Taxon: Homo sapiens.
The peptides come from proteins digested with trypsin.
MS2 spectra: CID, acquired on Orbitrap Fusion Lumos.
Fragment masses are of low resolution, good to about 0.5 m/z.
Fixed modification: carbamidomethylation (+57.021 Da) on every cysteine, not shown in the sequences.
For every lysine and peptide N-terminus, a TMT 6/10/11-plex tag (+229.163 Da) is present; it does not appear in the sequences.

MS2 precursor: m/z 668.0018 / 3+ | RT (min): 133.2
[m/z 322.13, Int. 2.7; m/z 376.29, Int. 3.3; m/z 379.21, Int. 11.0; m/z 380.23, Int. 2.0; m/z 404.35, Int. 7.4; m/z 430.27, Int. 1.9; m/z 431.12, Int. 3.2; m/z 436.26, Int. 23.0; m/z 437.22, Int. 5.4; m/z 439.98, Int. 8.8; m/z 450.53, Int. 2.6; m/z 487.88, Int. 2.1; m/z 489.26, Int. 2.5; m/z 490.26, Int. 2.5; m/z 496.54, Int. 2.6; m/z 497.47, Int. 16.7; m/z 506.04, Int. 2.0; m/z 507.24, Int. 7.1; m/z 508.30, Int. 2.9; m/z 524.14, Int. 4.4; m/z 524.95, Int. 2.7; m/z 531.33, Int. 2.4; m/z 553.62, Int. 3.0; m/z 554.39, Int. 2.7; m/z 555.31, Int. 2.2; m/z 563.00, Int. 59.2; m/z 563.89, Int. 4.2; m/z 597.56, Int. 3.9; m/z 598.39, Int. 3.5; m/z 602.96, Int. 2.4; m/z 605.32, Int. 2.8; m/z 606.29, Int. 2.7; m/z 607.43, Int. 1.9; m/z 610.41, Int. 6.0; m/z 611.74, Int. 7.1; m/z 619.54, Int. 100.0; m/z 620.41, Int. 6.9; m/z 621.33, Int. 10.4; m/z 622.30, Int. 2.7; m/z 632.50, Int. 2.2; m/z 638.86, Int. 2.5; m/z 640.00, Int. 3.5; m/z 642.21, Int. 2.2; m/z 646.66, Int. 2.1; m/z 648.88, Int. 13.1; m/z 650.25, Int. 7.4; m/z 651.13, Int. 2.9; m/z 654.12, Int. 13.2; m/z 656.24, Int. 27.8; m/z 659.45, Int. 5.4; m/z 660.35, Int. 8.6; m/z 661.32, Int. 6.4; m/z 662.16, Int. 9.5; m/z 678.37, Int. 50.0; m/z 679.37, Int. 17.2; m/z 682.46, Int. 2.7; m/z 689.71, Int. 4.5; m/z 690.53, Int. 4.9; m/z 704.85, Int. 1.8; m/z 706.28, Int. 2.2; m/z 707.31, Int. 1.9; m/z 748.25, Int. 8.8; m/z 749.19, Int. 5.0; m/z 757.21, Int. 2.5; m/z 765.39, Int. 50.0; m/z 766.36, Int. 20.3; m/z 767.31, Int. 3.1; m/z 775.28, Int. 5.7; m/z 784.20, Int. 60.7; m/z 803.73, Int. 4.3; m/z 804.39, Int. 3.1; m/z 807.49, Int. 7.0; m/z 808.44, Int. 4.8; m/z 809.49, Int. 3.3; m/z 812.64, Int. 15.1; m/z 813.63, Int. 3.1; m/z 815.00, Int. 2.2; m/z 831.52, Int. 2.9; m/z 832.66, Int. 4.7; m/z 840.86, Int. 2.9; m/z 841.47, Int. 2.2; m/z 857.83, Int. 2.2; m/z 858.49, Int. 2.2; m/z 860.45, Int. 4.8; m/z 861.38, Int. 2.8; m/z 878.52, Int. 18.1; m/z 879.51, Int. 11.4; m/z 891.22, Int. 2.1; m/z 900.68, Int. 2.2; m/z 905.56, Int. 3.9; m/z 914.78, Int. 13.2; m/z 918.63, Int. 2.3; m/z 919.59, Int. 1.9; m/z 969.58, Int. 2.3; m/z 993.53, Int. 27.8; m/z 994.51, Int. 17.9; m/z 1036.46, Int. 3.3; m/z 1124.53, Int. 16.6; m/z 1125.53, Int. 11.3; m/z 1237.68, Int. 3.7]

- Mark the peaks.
  b9^2: 619.54
b13^2: 784.20
b8^2 or y11^2: 563.00
y7: 678.37
y8: 765.39
b7: 993.53
y4: 436.26
y8 iso1: 766.36
y9 or b6: 878.52
b7 iso1: 994.51
y7 iso1: 679.37
b7^2: 497.47
y11 or b8: 1124.53
b14^2: 812.64
b16^2: 914.78
b10-18^2: 654.12
y3: 379.21
y6: 621.33
precursor-18^3: 662.16
y9^2: 439.98
b12^2: 748.25
b4: 660.35
y5: 507.24
b5: 807.49
y4 iso1: 437.22
b9: 1237.68
y5 iso1: 508.30
y6 iso1: 622.30
y2: 322.13
y5-17: 490.26
y5-18: 489.26
b3: 531.33
y3 iso1: 380.23
b2: 430.27

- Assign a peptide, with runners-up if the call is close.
  SITEFADMLSGNAGGFR - near certain, 99%